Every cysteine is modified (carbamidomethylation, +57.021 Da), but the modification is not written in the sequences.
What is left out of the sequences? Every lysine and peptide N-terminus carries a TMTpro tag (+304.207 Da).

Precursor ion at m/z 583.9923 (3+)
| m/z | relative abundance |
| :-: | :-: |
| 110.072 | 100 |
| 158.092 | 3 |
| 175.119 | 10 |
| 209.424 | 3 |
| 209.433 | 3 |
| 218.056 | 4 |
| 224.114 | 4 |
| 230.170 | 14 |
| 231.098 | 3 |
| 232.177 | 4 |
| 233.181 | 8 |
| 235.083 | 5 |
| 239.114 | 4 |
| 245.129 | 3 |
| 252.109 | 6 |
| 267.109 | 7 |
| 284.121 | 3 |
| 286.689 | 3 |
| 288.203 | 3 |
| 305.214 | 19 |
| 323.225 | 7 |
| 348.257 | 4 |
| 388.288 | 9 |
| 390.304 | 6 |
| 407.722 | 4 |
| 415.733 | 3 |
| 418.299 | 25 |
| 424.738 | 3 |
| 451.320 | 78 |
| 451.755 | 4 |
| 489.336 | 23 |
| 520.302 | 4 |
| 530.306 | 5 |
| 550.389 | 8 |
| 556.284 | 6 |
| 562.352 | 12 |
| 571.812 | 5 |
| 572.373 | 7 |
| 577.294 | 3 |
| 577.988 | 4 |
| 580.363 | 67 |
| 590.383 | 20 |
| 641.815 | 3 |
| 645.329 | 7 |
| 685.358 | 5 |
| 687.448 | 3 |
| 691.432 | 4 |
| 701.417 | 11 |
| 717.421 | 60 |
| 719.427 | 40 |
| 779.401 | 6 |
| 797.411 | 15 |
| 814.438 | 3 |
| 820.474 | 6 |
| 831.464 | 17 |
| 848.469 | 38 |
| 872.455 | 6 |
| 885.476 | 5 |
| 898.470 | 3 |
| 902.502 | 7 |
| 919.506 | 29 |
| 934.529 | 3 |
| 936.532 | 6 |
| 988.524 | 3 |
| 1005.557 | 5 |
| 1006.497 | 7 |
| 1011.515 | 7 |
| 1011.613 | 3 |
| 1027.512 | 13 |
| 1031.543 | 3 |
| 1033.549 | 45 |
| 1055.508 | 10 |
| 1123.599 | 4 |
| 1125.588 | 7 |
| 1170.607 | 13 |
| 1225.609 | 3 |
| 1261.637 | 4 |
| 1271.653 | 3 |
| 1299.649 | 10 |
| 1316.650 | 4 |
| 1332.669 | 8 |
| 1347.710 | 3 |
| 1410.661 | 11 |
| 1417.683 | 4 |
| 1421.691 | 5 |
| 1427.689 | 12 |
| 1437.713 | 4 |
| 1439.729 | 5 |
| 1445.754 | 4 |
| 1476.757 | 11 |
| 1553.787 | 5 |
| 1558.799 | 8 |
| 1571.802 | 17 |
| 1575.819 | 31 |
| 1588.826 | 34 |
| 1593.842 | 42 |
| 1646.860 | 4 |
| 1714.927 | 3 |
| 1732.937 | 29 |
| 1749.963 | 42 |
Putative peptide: LATEEANHEK [very strong]
Modified residues: only the fixed ones
Precursor mass error: -0.2 ppm
Explained intensity: 62%
Source protein: Neurofilament light polypeptide (NEFL, A0A9F5IRL8)
Residues: 93-102
Order not shown by the fragments: none
Annotated peaks: 451.32 (y1+), 580.36 (y2+), 717.42 (y3+), 831.46 (y4+), 902.50 (y5+), 451.76 (y5++), 1031.54 (y6+), 1261.64 (y8+), 1332.67 (y9+), 418.30 (b1+), 489.34 (b2+), 590.38 (b3+), 719.43 (b4+), 848.47 (b5+), 919.51 (b6+), 1033.55 (b7+), 1170.61 (b8+), 1299.65 (b9+), 562.35 (y2-H2O+), 814.44 (y4-NH3+), 407.72 (y4-NH3++), 885.48 (y5-NH3+), 572.37 (b3-H2O+), 701.42 (b4-H2O+), 577.29 (b8-NH3++), 641.82 (b9-NH3++), 390.30 (a1+), 691.43 (a4+), 820.47 (a5+), 1005.56 (a7+), 1271.65 (a9+), 577.99 (prec-H2O+++), 1749.96 (prec+), 224.11 (int NH-CO), 231.10 (int TE), 239.11 (int HE-CO), 252.11 (int NH), 267.11 (int HE), 110.07 (immonium H), 305.21 (whole tag)

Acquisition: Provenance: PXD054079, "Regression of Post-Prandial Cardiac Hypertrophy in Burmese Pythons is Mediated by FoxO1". The sample originates from Python bivittatus. Sample details: material: heart ventricle tissue; mixed: pooled feeding timepoints (TMT multiplex). The digest was prepared with trypsin. MS/MS acquired on Q Exactive HF-X. The software merged each recognised isotope cluster into one peak at charge 1.